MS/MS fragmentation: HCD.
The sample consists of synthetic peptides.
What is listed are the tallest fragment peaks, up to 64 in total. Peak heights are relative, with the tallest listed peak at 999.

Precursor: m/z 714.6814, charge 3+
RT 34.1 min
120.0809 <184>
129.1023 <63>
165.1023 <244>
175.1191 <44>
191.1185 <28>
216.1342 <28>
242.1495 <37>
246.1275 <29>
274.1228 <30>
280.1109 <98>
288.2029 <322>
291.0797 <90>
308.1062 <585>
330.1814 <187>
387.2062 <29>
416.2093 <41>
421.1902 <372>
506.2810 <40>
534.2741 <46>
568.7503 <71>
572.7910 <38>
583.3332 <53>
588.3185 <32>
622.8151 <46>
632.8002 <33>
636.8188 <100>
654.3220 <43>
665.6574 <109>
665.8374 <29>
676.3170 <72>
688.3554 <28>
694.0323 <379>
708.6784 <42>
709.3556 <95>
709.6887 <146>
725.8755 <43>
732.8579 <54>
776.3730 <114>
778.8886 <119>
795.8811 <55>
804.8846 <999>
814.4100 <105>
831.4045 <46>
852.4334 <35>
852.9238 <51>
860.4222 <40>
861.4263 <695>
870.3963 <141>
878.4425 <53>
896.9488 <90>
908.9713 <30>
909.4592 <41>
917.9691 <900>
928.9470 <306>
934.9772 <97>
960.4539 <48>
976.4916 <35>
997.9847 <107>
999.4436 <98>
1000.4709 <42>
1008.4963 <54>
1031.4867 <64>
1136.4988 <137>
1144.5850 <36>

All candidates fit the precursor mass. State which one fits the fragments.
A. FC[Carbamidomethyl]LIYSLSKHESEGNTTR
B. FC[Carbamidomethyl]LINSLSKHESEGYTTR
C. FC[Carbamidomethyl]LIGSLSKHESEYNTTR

Choose C, FC[Carbamidomethyl]LIGSLSKHESEYNTTR. Count the b and y ions that match: 9 for A, 8 for B and 19 for C.

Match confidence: high
Ion assignments:
ion	m/z
imm F	120.0809
y1+	175.1191
int SK	216.1342
int C[Carbamidomethyl]L-CO	246.1275
int C[Carbamidomethyl]L	274.1228
a2+	280.1109
b2+	308.1062
int C[Carbamidomethyl]LI	387.2062
b3+	421.1902
a4+	506.2810
b4+	534.2741
y9++	568.7503
y10++	632.8002
b11++	636.8188
y5+	654.3220
y17+++	665.6574
y11++	676.3170
precursor-H2O+++	708.6784
y12++	732.8579
y13++	776.3730
y14-H2O++	795.8811
y14++	804.8846
y15++	861.4263
y7+	870.3963
b8+	878.4425
y16-H2O++	908.9713
y16-NH3++	909.4592
y16++	917.9691
y17++	997.9847
y8+	999.4436
y9+	1136.4988